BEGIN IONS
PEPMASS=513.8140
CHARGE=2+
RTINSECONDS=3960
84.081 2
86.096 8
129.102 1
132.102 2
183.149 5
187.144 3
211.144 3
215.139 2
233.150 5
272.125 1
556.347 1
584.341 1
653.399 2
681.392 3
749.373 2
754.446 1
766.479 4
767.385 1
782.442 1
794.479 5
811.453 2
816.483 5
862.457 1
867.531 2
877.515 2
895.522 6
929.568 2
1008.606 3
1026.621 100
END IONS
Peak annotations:
132.102 → y1 +L
233.150 → y2 +T
816.483 → y8
929.568 → y9 +L
211.144 → b2 +PL
681.392 → b7
794.479 → b8 +L
895.522 → b9 +T
215.139 → y2-H2O
877.515 → b9-H2O
183.149 → a2
653.399 → a7
766.479 → a8
867.531 → a9
1026.621 → parent
272.125 → int(DGV)
84.081 → K-NH3 immonium
86.096 → L/I immonium
Peptide candidates:
- PLAKDGVLTL, probability 0.98
PTMs: none; Chemical formula: C47H83N11O14; Error: +1.3 ppm; Intensity explained: 89%; Neutral mass: 1025.613 Da

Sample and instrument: Source species: Homo sapiens. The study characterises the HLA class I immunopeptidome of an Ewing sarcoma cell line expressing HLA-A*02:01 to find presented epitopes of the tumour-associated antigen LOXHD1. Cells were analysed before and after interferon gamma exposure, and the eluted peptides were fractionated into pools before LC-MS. Sample preparation did not include digestion with a protease. Mass spectrometer used: Orbitrap Fusion.